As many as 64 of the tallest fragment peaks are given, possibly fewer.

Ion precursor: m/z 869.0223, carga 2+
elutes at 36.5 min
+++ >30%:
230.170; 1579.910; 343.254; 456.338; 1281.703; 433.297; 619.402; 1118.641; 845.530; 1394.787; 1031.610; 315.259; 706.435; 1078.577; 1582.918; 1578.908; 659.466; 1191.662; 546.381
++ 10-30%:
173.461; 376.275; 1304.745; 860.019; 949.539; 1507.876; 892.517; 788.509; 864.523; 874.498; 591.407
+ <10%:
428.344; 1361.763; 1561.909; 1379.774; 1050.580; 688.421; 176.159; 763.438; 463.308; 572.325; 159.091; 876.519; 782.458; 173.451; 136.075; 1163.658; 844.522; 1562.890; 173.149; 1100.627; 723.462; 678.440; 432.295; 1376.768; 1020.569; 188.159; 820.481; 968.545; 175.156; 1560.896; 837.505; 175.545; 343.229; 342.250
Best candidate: (+229.16)-ILYSWGELLGK(+229.16)
P(correct): 99%
Alternative assignments: n/a
Modified residues: a TMT 6/10/11-plex tag on the N-terminus and a TMT 6/10/11-plex tag on K11 | Formula: C78[13C]8H135N15[15N]2O20 | Calculated monoisotopic mass: 1736.0278 Da | Explained intensity: 78% | Backbone bonds with an ion: 10 of 10 | Taxon: Homo sapiens | Neutral mass: 1736.030 Da | Order taken from the database: none
Fragment assignments: Y immonium at 136.075, W immonium at 159.091, cleaved tag at 230.170, a1 at 315.259, b1 at 343.254, y1 at 376.275, a2 at 428.344, y2 at 433.297, b2 at 456.338, y3 at 546.381, a3 at 591.407, b3 at 619.402, y4 at 659.466, a4 at 678.440, b4-H2O at 688.421, b4 at 706.435, y5 at 788.509, y6 at 845.530, parent-H2O++ at 860.019, a5 at 864.523, b5-H2O at 874.498, b5 at 892.517, b6 at 949.539, y7 at 1031.610, a7 at 1050.580, b7 at 1078.577, y8-H2O at 1100.627, y8 at 1118.641, b8 at 1191.662, y9 at 1281.703, b9 at 1304.745, b10 at 1361.763, y10-H2O at 1376.768, y10 at 1394.787

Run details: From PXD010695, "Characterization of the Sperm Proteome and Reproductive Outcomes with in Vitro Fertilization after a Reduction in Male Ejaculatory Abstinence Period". organism=Homo sapiens. Sample conditions: material: sperm from semen; clinical group: normal. Protease used: trypsin. Instrument = Orbitrap Fusion; fragmentation = HCD.